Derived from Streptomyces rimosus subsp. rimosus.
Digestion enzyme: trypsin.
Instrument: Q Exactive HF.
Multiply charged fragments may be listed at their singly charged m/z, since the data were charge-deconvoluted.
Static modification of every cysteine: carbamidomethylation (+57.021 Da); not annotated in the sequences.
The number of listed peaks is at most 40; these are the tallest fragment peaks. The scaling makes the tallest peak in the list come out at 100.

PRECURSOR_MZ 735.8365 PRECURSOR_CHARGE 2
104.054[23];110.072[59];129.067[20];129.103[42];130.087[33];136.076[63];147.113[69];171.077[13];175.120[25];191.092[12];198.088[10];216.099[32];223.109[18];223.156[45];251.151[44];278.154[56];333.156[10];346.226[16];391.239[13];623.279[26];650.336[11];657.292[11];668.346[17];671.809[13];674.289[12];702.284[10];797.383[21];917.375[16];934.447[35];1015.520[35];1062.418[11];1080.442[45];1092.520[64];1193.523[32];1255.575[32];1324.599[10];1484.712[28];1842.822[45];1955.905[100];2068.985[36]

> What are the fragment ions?
147.113 = y1, 278.154 = y2, 391.239 = y3, 668.346 = y5, 797.383 = y6, 934.447 = y7, 1092.520 = y9, 1255.575 = y10, 671.809 = y11 2+, 129.067 = b2, 216.099 = b3, 674.289 = b7, 917.375 = b9, 1080.442 = b10, 1193.523 = b11, 129.103 = y1-H2O, 130.087 = y1-NH3, 1324.599 = y11-H2O, 198.088 = b3-H2O, 1062.418 = b10-H2O, 104.054 = imm M, 110.072 = imm H, 136.076 = imm Y

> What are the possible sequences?
1. GASYGTHENYLMK - 99%